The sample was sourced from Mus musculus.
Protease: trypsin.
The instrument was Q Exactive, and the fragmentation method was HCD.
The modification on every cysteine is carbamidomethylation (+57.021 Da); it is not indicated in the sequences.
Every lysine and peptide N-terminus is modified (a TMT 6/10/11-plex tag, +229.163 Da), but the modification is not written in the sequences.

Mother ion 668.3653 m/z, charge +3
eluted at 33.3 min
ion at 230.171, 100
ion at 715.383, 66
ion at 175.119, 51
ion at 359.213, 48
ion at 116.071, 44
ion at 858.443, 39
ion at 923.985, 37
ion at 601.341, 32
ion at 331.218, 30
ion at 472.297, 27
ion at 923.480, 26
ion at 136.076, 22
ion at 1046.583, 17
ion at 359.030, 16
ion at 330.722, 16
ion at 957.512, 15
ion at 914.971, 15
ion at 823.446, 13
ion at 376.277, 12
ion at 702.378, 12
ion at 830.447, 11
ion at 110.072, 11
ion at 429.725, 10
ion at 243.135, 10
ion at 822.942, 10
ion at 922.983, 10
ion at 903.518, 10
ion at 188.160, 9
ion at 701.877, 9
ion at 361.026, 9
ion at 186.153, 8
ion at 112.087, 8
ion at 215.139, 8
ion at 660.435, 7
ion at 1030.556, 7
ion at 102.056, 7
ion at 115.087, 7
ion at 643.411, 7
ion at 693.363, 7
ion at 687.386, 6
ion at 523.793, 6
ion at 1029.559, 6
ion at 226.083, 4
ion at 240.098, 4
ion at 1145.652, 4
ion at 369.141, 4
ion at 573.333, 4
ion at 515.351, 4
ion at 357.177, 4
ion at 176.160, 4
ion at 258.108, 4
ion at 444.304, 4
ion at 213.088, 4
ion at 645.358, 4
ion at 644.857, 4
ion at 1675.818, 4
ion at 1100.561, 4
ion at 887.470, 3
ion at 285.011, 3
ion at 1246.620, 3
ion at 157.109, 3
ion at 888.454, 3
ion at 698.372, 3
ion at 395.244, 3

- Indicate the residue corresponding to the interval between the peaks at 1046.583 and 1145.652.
  The match is valine (V): gap 99.069, residue mass 99.068.

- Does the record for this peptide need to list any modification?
  Yes (methylation on E5 and methylation on E7).

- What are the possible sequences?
  ELENE[Methyl]VE[Methyl]NEQKR
Est. probability: 90%
Next best: n/a

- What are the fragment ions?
  102.056 [Imm-E] | 112.087 [Imm-R-NH3] | 157.109 [y1-H2O] | 175.119 [y1] | 215.139 [internal LE-CO] | 230.171 [whole tag] | 240.098 [internal NE[Methyl]-H2O] | 243.135 [internal LE] | 258.108 [internal NE[Methyl]] | 330.722 [y3++] | 331.218 [a1] | 357.177 [internal LEN] | 359.213 [b1] | 395.244 [y4++] | 444.304 [a2] | 472.297 [b2] | 515.351 [y2-NH3] | 523.793 [y6++] | 573.333 [y7++] | 601.341 [b3] | 643.411 [y3-NH3] | 644.857 [y8++] | 645.358 [y8++ iso1] | 660.435 [y3] | 687.386 [a4] | 693.363 [y9-NH3++] | 701.877 [y9++] | 702.378 [y9++ iso1] | 715.383 [b4] | 822.942 [y11++] | 823.446 [y11++ iso1] | 830.447 [a5] | 858.443 [b5] | 903.518 [y5] | 957.512 [b6] | 1029.559 [y6-NH3] | 1030.556 [y6-NH3 iso1] | 1046.583 [y6] | 1100.561 [b7] | 1145.652 [y7]

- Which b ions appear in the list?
  b1, b2, b3, b4, b5, b6 and b7.

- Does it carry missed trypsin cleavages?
  1, after K11.

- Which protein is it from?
  Myosin-4 (Myh4, Q5SX39), residues 1825 to 1836 (shared; other genes: 1).